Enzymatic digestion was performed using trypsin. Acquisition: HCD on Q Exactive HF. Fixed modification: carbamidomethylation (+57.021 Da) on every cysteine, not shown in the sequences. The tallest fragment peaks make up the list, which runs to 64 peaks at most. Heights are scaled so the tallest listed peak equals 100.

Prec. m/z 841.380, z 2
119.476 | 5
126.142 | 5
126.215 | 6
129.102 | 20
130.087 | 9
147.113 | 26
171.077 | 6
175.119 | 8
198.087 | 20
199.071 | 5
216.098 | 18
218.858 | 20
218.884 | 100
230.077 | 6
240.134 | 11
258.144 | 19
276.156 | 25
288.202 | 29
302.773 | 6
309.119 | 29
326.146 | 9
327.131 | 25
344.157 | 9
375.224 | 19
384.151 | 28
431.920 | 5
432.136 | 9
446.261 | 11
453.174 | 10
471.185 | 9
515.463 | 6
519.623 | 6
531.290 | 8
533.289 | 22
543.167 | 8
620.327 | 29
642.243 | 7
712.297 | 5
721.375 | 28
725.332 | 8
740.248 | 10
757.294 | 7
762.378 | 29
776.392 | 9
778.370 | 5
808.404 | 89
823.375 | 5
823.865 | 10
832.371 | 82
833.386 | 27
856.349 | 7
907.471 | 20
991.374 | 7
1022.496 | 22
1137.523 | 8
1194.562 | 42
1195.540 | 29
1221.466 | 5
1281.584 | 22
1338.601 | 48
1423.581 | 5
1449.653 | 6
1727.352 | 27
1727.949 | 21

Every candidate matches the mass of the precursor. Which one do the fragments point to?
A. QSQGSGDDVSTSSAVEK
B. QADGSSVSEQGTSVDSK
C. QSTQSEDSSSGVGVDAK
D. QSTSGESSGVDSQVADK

A fits best. Matched b and y ions stand at 16 for A, 1 for B, 2 for C and 3 for D.

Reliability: very high
Peak identities: 147.113 -> y1 +K, 276.156 -> y2 +E, 375.224 -> y3 +V, 446.261 -> y4 +A, 533.289 -> y5 +S, 620.327 -> y6 +S, 721.375 -> y7 +T, 808.404 -> y8 +S, 907.471 -> y9 +V, 1022.496 -> y10 +D, 1137.523 -> y11 +D, 1194.562 -> y12 +G, 1281.584 -> y13 +S, 1338.601 -> y14 +G, 216.098 -> b2 +QS, 344.157 -> b3 +Q, 129.102 -> y1-H2O, 130.087 -> y1-NH3, 258.144 -> y2-H2O, 1449.653 -> y15-NH3, 198.087 -> b2-H2O, 199.071 -> b2-NH3, 326.146 -> b3-H2O, 327.131 -> b3-NH3, 384.151 -> b4-NH3, 471.185 -> b5-NH3, 642.243 -> b7-H2O, 856.349 -> b9-H2O, 832.371 -> prec-H2O^2